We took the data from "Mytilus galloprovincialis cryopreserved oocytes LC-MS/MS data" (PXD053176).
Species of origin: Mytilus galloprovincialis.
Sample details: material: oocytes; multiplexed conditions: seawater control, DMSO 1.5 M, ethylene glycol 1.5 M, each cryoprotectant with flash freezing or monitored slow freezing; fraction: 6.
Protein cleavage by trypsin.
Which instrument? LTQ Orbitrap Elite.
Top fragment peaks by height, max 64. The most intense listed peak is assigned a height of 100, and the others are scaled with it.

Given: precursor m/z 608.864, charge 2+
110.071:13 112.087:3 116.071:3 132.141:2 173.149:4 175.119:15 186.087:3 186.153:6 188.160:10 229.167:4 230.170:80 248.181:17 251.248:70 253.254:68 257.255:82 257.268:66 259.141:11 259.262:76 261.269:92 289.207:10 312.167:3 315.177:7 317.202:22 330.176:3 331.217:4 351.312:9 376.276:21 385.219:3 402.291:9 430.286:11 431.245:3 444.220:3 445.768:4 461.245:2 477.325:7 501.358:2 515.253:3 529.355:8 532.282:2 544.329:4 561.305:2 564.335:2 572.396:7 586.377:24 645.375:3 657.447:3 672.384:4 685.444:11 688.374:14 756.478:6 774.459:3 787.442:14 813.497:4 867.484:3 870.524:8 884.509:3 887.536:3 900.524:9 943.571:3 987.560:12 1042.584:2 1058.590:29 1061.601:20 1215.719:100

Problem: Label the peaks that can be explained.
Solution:
175.119 y1 +R
461.245 y5
532.282 y6 +A
688.374 y8 +GV
787.442 y9 +V
900.524 y10 +I
317.202 b1 +(tmt)-S
430.286 b2 +I
529.355 b3 +V
586.377 b4 +G
685.444 b5 +V
756.478 b6 +A
813.497 b7 +G
870.524 b8 +G
259.141 y2-NH3
330.176 y3-NH3
444.220 y5-NH3
515.253 y6-NH3
385.219 y9-H2O++
289.207 a1
402.291 a2
501.358 a3
657.447 a5
112.087 immonium R-NH3
230.170 tag ion

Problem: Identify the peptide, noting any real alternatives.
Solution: (tmt)-SIVGVAGGATR, 99%

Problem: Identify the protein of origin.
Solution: Uncharacterized protein (MGAL_10B075368, A0A8B6FHU2), residues 173 to 183.

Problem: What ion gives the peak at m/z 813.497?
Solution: Peak at m/z 813.497, assigned b7: the first 7 residues (SIVGVAG), charge 1+.

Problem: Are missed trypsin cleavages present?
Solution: No missed cleavages.

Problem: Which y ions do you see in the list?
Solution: y1, y5, y6, y8, y9 and y10.